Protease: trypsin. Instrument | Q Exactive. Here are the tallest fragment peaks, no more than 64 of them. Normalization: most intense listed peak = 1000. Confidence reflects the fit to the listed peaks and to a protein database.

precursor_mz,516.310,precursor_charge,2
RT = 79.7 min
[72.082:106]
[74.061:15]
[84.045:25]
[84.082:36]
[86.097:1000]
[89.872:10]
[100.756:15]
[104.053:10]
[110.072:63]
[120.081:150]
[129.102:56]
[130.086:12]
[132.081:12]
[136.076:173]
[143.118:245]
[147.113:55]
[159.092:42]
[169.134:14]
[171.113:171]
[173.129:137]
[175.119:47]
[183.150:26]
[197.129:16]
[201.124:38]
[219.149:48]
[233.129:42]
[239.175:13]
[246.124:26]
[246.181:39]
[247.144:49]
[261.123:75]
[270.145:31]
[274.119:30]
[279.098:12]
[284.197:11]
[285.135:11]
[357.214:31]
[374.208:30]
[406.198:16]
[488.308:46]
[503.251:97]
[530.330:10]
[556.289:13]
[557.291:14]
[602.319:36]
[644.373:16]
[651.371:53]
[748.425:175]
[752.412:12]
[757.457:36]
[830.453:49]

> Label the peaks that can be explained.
[(147.11, "y1 +K"), (246.18, "y2 +V"), (488.31, "y4 +LE"), (651.37, "y5 +Y"), (748.43, "y6 +P"), (171.11, "b2 +GL"), (284.20, "b3 +L"), (129.10, "y1-H2O"), (130.09, "y1-NH3"), (357.21, "y3-H2O"), (143.12, "a2"), (233.13, "internal-PY-CO"), (261.12, "internal-PY"), (374.21, "internal-LPY"), (406.20, "internal-YLE"), (503.25, "internal-PYLE"), (602.32, "internal-PYLEV"), (72.08, "V immonium"), (84.05, "E-H2O immonium"), (84.08, "K-NH3 immonium"), (86.10, "L/I immonium"), (136.08, "Y immonium")]

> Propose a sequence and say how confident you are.
#1 GLLPYLEVK (99%)

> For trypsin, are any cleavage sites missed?
None present.

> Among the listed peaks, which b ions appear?
b2 and b3.

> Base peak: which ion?
It is L/I immonium at m/z 86.097: the immonium ion of leucine or isoleucine.

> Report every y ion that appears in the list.
y1, y2, y4, y5 and y6.